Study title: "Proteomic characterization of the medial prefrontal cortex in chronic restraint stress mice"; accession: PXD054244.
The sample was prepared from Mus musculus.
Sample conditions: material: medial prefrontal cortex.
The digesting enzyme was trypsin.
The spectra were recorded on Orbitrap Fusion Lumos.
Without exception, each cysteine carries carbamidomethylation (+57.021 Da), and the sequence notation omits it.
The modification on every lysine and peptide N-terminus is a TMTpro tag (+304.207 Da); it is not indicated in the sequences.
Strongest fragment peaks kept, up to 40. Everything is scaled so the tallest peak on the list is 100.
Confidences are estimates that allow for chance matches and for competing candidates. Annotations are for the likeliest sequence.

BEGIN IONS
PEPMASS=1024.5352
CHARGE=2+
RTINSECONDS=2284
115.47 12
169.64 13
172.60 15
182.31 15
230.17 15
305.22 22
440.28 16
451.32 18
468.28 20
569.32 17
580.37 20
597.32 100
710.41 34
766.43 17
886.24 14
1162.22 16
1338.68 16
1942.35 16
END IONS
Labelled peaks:
451.32	y1 +K
580.37	y2 +E
766.43	y4 +AD
1338.68	y9
468.28	b1 +Y
597.32	b2 +E
710.41	b3 +I
440.28	a1
569.32	a2
305.22	intact tag
Suggested sequence: YEIPDTQMADEK
Confidence in the match: almost certain
Next best: none in contention
Modified residues: only the fixed ones
Precursor mass error: +6.3 ppm
Explained intensity: 71%
Backbone bonds with an ion: 6 of 11
From protein: Acid-sensing ion channel 1 (Asic1, Q6NXK8)
Residues: 122-133
Species: Mus musculus
Order not fixed by the main ion series: P4-M8, A9-D10